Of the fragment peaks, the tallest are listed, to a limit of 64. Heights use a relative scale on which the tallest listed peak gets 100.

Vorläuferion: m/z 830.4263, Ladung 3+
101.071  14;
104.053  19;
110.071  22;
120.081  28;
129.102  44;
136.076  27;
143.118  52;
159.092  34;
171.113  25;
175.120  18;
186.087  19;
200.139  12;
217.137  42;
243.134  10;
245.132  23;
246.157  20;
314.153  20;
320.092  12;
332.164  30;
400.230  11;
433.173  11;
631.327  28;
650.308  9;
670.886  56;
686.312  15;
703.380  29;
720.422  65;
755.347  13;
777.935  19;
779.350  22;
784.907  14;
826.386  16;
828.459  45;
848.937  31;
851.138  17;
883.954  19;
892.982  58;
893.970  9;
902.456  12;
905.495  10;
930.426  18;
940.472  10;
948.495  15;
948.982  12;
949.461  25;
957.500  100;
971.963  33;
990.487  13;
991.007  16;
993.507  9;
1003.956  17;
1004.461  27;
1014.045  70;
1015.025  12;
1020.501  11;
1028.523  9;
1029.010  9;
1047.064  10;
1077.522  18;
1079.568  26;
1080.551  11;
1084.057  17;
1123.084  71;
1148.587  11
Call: MLSMLEETDVPGLGTQLRELTR (confidence 90%)
Mods: none
Chemical formula: C105H181N29O36S2
Monoisotopic mass: 2488.2665 Da
Precursor error: -3.8 ppm
Cleavages seen: 10 of 21
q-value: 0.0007
Residues whose order the peaks leave open: M1-L2, P11-T21
Peak assignments: 101.071: imm(Q), 104.053: imm(M), 143.118: internal-GL-CO, 171.113: internal-GL, 175.120: y1, 217.137: a2, 243.134: internal-LE, 245.132: b2, 314.153: b3-H2O, 332.164: b3, 670.886: y12²⁺, 720.422: y13²⁺, 777.935: y14²⁺, 828.459: y15²⁺, 892.982: y16²⁺, 948.495: y17-H2O²⁺, 948.982: y17-NH3²⁺, 957.500: y17²⁺, 1014.045: y18²⁺, 1079.568: y19²⁺, 1123.084: y20²⁺
Likely also present: KTLNPRDPESAPVYQLETAMGAGIECFPGAR (4+), giving 246.157: y2, 400.230: y4, 650.308: y6, 779.350: y7, 949.461: y9, 1020.501: y10, 1077.522: y11

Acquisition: This one is from Akkermansia muciniphila ATCC BAA-835. Conditions of this sample: strain: MucT (ATCC BAA-835); material: cells; medium: basal medium; treatment: vehicle control; time: 12 h. Enzymatic digestion was performed using trypsin. Measured on Orbitrap Exploris 480 (HCD).